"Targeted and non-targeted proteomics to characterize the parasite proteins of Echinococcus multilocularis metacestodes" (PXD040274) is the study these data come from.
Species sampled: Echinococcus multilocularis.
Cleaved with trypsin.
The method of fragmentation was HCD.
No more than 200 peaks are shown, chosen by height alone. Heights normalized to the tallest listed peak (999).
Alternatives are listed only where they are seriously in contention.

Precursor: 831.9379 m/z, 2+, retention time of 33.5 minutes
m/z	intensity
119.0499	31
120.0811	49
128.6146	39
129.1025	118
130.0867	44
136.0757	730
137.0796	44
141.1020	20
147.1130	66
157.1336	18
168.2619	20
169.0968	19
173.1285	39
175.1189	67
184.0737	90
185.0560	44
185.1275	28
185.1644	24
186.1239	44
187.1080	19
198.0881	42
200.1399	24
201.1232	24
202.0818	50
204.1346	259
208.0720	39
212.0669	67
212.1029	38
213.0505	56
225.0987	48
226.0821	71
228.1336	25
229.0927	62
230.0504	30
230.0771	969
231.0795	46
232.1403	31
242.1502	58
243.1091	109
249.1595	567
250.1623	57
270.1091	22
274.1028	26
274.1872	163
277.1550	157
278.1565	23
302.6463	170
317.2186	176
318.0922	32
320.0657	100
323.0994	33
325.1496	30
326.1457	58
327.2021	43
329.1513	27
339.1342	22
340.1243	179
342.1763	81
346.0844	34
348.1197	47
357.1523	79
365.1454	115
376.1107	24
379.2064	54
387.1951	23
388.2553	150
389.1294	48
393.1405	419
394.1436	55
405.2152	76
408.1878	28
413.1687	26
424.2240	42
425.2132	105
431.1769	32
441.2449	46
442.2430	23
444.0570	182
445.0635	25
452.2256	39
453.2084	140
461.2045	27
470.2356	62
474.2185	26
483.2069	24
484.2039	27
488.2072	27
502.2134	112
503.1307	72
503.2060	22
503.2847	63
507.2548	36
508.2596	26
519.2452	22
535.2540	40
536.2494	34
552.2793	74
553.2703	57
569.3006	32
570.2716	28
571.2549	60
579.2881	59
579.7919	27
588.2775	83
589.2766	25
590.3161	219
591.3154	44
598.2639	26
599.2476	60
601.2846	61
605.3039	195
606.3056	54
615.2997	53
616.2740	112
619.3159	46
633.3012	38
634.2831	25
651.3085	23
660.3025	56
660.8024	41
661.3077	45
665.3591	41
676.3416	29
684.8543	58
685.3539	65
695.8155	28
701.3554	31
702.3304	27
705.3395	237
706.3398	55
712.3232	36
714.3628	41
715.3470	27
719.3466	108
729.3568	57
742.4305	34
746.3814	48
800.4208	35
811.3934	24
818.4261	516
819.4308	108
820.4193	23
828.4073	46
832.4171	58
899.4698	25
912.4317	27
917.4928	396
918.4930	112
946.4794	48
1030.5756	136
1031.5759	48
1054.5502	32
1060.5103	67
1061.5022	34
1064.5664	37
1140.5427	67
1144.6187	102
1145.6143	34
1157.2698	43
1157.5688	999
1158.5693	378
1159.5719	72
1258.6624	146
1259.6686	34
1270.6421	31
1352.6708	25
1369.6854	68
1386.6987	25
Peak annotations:
147.1130 → y1 +K
204.1346 → y2 +G
317.2186 → y3 +L
388.2553 → y4 +A
503.2847 → y5 +D
590.3161 → y6 +S
705.3395 → y7 +D
818.4261 → y8 +L
917.4928 → y9 +V
1030.5756 → y10 +L
1144.6187 → y11 +N
1258.6624 → y12 +N
277.1550 → b2 +YI
405.2152 → b3 +Q
633.3012 → b5 +NN
746.3814 → b6 +L
129.1025 → y1-H2O
130.0867 → y1-NH3
186.1239 → y2-H2O
187.1080 → y2-NH3
800.4208 → y8-H2O
1369.6854 → y13-NH3
684.8543 → y13-H2O++
685.3539 → y13-NH3++
616.2740 → b5-NH3
729.3568 → b6-NH3
249.1595 → a2
605.3039 → a5
242.1502 → internal-ALG
274.1028 → internal-SDA
318.0922 → internal-DSD
327.2021 → internal-NLV
342.1763 → internal-NNL
357.1523 → internal-QNN
389.1294 → internal-DSDA
431.1769 → internal-LDSD
441.2449 → internal-NNLV
470.2356 → internal-IQNN
136.0757 → immonium Y
137.0796 → immonium Y 13C
250.1623 → a2 13C
278.1565 → b2 13C
591.3154 → y6 13C
606.3056 → a5 13C
706.3398 → y7 13C
819.4308 → y8 13C
918.4930 → y9 13C
1031.5759 → y10 13C
1145.6143 → y11 13C
1259.6686 → y12 13C
Best candidate: YIQNNLVLDSDALGK, probability 0.99
Formula: C73H119N19O25
Monoisotopic mass: 1661.8625 Da
Share of listed intensity explained: 42%
Bond coverage: 13 of 14
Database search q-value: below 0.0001
Protein: T-complex protein 1 subunit alpha (EmuJ_000826700, A0A068YEM2)
Neutral mass: 1661.861 Da
Residues whose order the peaks leave open: Y1-I2